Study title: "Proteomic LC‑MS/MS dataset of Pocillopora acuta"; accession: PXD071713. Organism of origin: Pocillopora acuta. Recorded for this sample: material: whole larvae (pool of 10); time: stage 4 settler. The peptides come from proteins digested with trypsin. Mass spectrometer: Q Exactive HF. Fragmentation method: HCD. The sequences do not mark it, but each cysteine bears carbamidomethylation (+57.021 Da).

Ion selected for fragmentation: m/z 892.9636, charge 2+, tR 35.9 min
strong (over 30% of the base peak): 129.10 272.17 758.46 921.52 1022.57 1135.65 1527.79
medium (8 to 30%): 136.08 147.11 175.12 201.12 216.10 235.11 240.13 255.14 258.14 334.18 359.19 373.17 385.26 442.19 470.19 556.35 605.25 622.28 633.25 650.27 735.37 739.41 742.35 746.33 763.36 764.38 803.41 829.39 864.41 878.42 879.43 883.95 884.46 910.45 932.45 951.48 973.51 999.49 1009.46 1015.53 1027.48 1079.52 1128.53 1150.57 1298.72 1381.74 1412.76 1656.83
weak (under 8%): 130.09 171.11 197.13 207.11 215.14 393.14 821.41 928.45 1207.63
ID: KEDNYLTYPYLIPR
Chance of being right: 0.99
Molecular formula: C84H125N19O24 | Error: -1.0 ppm | Intensity explained: 63% | Bonds covered: 11 of 13 | Residues the ladder does not order: P9-L11
Fragment matches:
175.12 → y1
272.17 → y2
385.26 → y3
758.46 → y6
921.52 → y7
1022.57 → y8
1135.65 → y9
1298.72 → y10
1412.76 → y11
1527.79 → y12
1656.83 → y13
258.14 → b2
373.17 → b3
763.36 → b6
864.41 → b7
1027.48 → b8
255.14 → y2-NH3
240.13 → b2-H2O
470.19 → b4-NH3
633.25 → b5-NH3
746.33 → b6-NH3
1009.46 → b8-H2O
735.37 → a6
883.95 → p-H2O++
884.46 → p-NH3++
197.13 → LT-H2O internal
215.14 → LT internal
393.14 → DNY internal
136.08 → immonium Y